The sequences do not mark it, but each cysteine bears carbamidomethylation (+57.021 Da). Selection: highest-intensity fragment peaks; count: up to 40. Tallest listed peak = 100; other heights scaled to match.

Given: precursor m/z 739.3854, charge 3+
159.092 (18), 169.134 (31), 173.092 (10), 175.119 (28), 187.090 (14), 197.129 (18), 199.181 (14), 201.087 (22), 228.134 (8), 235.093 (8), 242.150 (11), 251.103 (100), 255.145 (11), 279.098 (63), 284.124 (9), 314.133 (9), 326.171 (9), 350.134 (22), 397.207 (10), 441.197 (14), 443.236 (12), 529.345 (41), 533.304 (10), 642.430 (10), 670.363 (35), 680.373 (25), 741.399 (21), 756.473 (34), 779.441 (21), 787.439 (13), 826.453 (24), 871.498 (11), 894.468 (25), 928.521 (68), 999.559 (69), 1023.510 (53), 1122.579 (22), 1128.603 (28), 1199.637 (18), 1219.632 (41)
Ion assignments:
y1 +R	175.119
y4 +GNP	443.236
y7 +GAV	670.363
y9 +GV	826.453
y2-NH3	255.145
a2	199.181
W immonium	159.092
Proposed sequence: IIETAPTDYLSWGVGAVGNPR
How sure: 60%
Observed mass: 2215.134 Da

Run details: Sample species: Staphylococcus aureus. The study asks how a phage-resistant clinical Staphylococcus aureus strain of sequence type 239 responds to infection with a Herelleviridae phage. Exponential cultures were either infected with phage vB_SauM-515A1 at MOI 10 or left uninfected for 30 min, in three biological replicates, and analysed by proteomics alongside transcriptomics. The protein sample was treated with trypsin for digestion. Analysis was carried out on Q Exactive HF.